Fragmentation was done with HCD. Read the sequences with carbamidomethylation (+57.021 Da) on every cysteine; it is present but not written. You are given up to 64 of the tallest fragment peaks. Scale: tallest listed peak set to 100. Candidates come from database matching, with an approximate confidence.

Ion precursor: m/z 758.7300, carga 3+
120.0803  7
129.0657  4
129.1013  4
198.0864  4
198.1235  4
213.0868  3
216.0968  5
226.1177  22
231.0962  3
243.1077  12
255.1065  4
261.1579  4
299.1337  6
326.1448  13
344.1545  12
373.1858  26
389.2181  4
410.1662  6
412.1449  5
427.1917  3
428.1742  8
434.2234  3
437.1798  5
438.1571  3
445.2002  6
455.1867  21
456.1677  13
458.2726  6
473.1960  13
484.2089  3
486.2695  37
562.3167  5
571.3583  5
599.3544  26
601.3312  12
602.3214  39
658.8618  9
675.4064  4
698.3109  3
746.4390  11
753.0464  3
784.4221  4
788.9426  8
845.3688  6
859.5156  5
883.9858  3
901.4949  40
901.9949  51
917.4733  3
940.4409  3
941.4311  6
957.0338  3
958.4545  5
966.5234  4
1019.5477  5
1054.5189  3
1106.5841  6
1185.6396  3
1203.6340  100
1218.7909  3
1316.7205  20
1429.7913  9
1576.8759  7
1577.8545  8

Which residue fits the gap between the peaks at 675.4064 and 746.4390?
Gap of 71.0326 observed, consistent with residue mass 71.0371 for alanine (A).

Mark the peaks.
immonium F 120.0803, b2 129.0657, y1-H2O 129.1013, internal-NT-H2O 198.0864, internal-PQ-CO 198.1235, internal-TE-H2O 213.0868, internal-NT 216.0968, internal-PQ 226.1177, internal-TE 231.0962, b3 243.1077, internal-FI 261.1579, b4-H2O 326.1448, b4 344.1545, internal-PQF 373.1858, internal-QFI 389.2181, y4 434.2234, a5 445.2002, b5-H2O 455.1867, b5-NH3 456.1677, b5 473.1960, internal-PQFI 486.2695, y5 562.3167, internal-PQFII 599.3544, y11++ 602.3214, y12++ 658.8618, y6 675.4064, b7 698.3109, y7 746.4390, parent-NH3+++ 753.0464, y14++ 788.9426, b8 845.3688, y8 859.5156, y16++ 901.4949, y16++ isotope 901.9949, b9-H2O 940.4409, b9-NH3 941.4311, b9 958.4545, y9 1019.5477, b10-NH3 1054.5189, y10 1106.5841, y11-H2O 1185.6396, y11 1203.6340, y12 1316.7205, y13 1429.7913, y14 1576.8759

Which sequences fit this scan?
AGNTEPQFIIPSCIAIKESAK (confidence 99%)

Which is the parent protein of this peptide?
Actin-related protein 3 (ACTR3, P61158), residues 22 to 42.

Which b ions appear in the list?
b2, b3, b4, b5, b7, b8 and b9.